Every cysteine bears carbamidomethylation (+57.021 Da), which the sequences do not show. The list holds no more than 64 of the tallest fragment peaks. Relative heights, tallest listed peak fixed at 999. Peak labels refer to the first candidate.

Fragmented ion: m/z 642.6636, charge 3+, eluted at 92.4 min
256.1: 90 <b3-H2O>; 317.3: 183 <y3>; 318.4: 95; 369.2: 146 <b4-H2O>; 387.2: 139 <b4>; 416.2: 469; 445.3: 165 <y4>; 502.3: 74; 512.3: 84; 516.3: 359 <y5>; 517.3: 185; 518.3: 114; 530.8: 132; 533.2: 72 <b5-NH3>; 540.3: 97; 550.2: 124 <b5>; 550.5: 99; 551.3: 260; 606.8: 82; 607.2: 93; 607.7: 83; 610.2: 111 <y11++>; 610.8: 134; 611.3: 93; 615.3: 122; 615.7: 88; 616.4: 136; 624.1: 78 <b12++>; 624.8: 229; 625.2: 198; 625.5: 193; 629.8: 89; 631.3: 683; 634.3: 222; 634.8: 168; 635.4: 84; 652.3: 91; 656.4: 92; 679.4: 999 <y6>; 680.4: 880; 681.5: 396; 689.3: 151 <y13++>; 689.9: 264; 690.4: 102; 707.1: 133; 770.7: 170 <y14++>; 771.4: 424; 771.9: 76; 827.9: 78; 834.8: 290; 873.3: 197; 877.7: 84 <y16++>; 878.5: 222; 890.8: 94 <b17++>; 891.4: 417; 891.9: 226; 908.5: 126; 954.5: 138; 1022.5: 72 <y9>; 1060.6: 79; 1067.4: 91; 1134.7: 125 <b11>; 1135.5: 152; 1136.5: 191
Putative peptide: ATTLYTGPVDDIYAQGIK 99%
Calculated monoisotopic mass: 1924.9782 Da | Matched intensity: 26% | Bond coverage: 11 of 17 | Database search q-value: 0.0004 | Residues the ladder does not order: A1-T2, T3-L4, T6-G7, P8-V9, G16-I17

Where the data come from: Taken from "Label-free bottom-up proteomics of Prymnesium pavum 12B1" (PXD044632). Organism: Prymnesium parvum. Proteins were cut into peptides with trypsin. Recorded with CID fragmentation (instrument: Orbitrap Fusion). Fragment m/z values are accurate only to about 0.5.